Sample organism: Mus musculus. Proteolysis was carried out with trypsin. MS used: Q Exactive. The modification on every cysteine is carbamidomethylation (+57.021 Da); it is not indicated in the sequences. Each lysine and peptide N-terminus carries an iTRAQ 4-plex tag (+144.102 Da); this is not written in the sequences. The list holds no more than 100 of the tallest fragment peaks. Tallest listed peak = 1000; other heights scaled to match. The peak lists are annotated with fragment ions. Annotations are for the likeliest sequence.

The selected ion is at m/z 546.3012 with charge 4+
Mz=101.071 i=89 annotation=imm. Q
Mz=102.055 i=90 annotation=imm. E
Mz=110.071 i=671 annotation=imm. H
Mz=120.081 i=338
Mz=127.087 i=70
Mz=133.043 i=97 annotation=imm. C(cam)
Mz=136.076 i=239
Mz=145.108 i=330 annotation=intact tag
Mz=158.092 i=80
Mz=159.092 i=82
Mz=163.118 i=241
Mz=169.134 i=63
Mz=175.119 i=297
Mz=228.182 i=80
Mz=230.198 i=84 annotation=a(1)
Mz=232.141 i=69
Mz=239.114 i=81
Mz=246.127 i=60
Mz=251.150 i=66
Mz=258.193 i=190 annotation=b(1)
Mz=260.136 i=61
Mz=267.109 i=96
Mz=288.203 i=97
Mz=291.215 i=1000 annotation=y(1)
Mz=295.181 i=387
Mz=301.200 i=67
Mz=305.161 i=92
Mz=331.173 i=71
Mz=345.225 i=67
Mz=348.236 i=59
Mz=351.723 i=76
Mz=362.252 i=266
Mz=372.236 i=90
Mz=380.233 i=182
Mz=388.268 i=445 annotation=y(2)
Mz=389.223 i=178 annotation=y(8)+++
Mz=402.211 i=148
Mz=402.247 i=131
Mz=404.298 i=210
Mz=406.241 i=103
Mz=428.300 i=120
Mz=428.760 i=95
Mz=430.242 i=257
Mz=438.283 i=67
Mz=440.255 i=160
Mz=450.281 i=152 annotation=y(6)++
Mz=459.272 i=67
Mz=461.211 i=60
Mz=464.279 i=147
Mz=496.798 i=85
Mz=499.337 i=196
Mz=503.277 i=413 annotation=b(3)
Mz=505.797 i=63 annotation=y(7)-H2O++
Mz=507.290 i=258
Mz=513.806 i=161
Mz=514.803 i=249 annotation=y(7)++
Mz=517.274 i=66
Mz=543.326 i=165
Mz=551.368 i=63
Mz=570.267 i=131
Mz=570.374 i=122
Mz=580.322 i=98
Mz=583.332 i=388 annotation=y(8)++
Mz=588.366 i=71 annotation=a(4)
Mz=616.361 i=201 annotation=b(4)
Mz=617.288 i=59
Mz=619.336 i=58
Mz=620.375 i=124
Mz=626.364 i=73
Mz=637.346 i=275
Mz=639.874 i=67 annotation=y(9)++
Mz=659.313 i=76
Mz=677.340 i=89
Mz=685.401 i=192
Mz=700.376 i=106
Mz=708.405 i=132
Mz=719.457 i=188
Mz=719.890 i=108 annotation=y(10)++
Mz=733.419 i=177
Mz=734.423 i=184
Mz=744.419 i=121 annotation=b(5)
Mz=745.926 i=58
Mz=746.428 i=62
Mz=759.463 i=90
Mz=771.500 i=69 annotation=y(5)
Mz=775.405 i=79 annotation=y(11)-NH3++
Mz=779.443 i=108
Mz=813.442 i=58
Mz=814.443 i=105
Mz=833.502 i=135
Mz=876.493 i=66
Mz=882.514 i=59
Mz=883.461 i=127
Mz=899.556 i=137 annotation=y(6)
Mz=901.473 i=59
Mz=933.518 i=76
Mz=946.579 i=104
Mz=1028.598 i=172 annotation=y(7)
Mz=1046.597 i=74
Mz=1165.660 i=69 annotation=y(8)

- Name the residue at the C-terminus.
  Lysine, symbol K.

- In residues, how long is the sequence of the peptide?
  Residue count: 15.

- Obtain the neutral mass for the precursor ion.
  Multiplying (m/z − 1.00728) by 4 gives a neutral mass of 2181.176 Da.

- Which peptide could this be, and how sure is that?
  {"LMNLQCIHEQLNRPK": "near certain"}

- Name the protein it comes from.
  Dynein axonemal heavy chain 17 (Dnah17, Q69Z23), residues 232 to 246.